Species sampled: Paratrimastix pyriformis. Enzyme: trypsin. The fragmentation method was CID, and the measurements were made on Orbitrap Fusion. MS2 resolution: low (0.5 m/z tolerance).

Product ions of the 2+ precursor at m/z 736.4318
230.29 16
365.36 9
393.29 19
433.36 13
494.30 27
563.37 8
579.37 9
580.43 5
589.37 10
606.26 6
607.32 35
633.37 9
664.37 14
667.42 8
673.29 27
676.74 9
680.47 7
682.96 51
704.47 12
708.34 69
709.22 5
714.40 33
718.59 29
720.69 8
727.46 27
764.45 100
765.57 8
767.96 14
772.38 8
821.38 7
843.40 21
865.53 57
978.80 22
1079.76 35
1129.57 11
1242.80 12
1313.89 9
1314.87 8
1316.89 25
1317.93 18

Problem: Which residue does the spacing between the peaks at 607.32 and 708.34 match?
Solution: Gap 101.02: threonine (T), residue mass 101.05.

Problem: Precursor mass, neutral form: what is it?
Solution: A neutral mass of 1470.849 Da follows from (m/z − 1.00728) × 2.

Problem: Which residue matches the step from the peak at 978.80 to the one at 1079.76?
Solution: Delta = 100.96; match: threonine (T) (residue mass 101.05).

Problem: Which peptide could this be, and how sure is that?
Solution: (tmt)-YTITPSFGK(tmt)
P(correct): 99%

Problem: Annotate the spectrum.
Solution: a1 at 365.36 | b1 at 393.29 | y2 at 433.36 | b2 at 494.30 | y3-17 at 563.37 | a3 at 579.37 | y3 at 580.43 | b3-18 at 589.37 | b3 at 607.32 | y4 at 667.42 | a4 at 680.47 | b4 at 708.34 | b4 13C at 709.22 | precursor-18(2+) at 727.46 | y5 at 764.45 | y5 13C at 765.57 | y6 at 865.53 | y7 at 978.80 | y8 at 1079.76

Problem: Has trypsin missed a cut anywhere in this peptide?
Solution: No.